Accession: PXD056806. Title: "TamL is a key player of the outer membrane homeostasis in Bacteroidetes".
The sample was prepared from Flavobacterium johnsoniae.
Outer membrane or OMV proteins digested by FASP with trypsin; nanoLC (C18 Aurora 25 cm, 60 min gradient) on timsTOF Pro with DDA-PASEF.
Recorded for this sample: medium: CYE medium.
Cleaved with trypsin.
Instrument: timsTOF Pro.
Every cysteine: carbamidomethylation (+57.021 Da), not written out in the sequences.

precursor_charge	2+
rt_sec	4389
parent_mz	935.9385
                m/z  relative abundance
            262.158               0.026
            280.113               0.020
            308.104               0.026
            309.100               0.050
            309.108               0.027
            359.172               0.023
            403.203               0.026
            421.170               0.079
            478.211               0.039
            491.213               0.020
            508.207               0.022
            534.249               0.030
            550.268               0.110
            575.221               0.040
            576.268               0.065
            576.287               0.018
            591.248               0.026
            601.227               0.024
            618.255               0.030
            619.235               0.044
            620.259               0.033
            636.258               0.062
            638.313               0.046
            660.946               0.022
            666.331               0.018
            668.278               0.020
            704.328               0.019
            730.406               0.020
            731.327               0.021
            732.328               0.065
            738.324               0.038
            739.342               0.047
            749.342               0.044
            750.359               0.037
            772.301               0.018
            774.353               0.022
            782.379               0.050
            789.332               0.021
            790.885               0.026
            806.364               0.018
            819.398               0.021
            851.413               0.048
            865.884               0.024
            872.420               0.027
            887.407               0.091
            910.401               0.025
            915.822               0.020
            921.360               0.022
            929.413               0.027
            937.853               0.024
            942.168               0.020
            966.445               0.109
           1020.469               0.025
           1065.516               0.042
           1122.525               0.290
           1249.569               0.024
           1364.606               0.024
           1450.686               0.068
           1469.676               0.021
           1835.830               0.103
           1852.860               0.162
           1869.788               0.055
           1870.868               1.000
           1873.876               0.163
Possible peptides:
1) QYETNIGVDLGMFNNR (confident, 99%)
Formula: C80H123N23O27S
Error: -2.9 ppm
Protein's organism: Flavobacterium johnsoniae
Precursor neutral mass: 1869.862 Da
Peaks accounted for: 1870.87 [precursor], 1122.53 [y10], 550.27 [y4], 966.45 [y8], 887.41 [b8-H2O], 421.17 [b3], 1450.69 [y13], 732.33 [b6-NH3], 636.26 [b5], 851.41 [y7], 749.34 [b6], 619.24 [b5-NH3], 1065.52 [y9], 738.32 [y6], 618.26 [b5-H2O], 403.20 [y3], 1020.47 [b9], 731.33 [b6-H2O], 789.33 [b7-NH3], 806.36 [b7], 666.33 [y12-H2O²⁺]